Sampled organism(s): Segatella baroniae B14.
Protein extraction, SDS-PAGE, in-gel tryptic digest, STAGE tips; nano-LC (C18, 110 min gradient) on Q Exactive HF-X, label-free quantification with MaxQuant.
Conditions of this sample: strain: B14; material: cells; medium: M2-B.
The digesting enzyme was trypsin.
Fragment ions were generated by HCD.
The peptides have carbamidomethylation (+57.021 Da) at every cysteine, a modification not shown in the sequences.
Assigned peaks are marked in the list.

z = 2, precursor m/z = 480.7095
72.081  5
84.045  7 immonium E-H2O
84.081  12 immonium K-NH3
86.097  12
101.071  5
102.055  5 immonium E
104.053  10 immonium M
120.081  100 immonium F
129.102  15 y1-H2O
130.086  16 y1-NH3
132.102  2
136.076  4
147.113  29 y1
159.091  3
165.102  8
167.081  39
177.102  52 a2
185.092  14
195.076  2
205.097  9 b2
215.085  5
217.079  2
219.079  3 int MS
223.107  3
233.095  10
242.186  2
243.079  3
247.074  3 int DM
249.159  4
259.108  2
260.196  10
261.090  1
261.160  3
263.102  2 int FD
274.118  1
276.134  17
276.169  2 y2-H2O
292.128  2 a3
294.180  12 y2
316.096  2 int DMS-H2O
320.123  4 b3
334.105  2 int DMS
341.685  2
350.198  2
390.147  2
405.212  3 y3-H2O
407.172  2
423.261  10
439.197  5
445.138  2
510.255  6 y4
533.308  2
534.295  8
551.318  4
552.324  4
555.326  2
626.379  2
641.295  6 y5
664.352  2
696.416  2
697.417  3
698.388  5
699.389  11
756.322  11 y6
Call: GFDMSEFK
How sure: almost certain
Other contenders: none close
Precursor error: -1.5 ppm; Backbone bonds with an ion: 5 of 7; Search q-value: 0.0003; From protein: OmpA-related protein (PBR_2166, D8DWT8); Location: 685-692; Organism: Segatella baroniae